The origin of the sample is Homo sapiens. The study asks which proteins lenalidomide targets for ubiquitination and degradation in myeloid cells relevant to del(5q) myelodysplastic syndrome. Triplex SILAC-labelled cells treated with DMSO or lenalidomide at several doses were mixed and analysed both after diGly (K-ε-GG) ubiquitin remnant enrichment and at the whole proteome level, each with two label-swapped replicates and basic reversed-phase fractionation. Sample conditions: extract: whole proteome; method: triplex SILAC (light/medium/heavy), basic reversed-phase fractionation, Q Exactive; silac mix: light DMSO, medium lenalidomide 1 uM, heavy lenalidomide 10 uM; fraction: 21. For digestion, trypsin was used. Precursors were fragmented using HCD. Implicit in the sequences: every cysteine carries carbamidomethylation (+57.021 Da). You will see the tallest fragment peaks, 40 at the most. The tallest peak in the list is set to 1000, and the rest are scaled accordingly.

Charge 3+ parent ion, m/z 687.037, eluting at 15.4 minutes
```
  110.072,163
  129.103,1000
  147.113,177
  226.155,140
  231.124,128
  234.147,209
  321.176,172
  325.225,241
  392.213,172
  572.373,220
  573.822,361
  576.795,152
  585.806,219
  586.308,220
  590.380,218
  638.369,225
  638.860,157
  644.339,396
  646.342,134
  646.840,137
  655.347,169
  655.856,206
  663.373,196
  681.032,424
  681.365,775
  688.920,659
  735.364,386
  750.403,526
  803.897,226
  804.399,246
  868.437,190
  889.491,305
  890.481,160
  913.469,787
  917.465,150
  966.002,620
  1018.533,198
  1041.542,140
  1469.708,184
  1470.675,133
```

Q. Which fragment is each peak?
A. 147.113 is y1, 234.147 is y2, 321.176 is y3, 392.213 is y4, 663.373 is y7, 750.403 is y8, 913.469 is y9, 1041.542 is y10, 585.806 is y11²⁺, 1469.708 is y14, 735.364 is y14²⁺, 803.897 is y15²⁺, 917.465 is y17²⁺, 966.002 is y18²⁺, 644.339 is y18³⁺, 226.155 is b2, 325.225 is b3, 590.380 is b5, 889.491 is b8, 1018.533 is b9, 573.822 is b10²⁺, 655.347 is b11²⁺, 129.103 is y1-H2O, 646.342 is y7-NH3, 576.795 is y11-H2O²⁺, 572.373 is b5-H2O, 646.840 is b11-NH3²⁺, 681.032 is precursor-H2O³⁺, 681.365 is precursor-NH3³⁺, 110.072 is Imm-H, 586.308 is y11²⁺+i, 804.399 is y15²⁺+i

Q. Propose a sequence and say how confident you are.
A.
- KPVKHPSDEKYSGLTASSK - 99%